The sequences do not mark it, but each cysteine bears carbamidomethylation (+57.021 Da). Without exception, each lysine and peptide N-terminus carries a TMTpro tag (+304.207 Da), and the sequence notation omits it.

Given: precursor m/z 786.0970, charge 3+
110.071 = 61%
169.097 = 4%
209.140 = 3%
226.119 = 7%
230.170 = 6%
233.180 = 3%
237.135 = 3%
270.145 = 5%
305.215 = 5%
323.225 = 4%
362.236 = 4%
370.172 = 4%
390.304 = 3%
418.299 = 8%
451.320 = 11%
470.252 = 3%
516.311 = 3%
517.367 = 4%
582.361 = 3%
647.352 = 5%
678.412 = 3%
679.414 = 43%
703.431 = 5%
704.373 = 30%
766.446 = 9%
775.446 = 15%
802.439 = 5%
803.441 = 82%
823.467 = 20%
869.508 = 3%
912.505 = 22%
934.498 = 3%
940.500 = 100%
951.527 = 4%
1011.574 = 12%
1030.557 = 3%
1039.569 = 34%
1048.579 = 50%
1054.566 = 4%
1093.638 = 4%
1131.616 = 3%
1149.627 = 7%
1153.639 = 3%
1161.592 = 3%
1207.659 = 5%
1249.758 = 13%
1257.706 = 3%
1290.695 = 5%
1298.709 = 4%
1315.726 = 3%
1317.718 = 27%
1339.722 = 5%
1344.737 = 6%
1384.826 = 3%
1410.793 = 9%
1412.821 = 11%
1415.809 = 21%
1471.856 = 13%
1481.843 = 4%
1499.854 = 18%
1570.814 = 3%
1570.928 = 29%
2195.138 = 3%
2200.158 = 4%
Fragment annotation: 451.320 (y1 +K), 582.361 (y2 +M), 679.414 (y3 +P), 766.446 (y4 +S), 823.467 (y5 +G), 951.527 (y6 +Q), 1048.579 (y7 +P), 1149.627 (y8 +T), 1317.718 (y10 +PA), 362.236 (b1 +G), 516.311 (b3 +PG), 647.352 (b4 +M), 704.373 (b5 +G), 803.441 (b6 +V), 940.500 (b7 +H), 1039.569 (b8 +V), 1207.659 (b10 +PA), 934.498 (y6-NH3), 1131.616 (y8-H2O), 1290.695 (b11-H2O), 775.446 (a6), 912.505 (a7), 1011.574 (a8), 169.097 (internal PA), 209.140 (internal VH-CO), 226.119 (internal PQ), 237.135 (internal VH), 270.145 (internal PAT), 370.172 (internal PQGS), 110.071 (Imm-H), 305.215 (tag ion)
Sequence: GPGMGVHVPATPQGSPMK, probability 99%
Modified residues: only the fixed ones
Molecular formula: C91[13C]14H172N24[15N]4O28S2
Monoisotopic mass: 2355.2688 Da
Error: +0.1 ppm
Explained intensity: 73%
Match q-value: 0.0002
Protein match: Tubulin-specific chaperone cofactor E-like protein (Tbcel, Q5PQJ7)
Residues: 27-44

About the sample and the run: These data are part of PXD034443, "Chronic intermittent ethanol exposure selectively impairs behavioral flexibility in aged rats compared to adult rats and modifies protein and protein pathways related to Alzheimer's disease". Sample from Rattus norvegicus. Recorded for this sample: material: hippocampus; time: young adult (8 weeks old at start); tmt mix: ethanol gavage and water gavage rats; fraction: 10. The peptides result from digestion with trypsin. Which instrument? Q Exactive HF.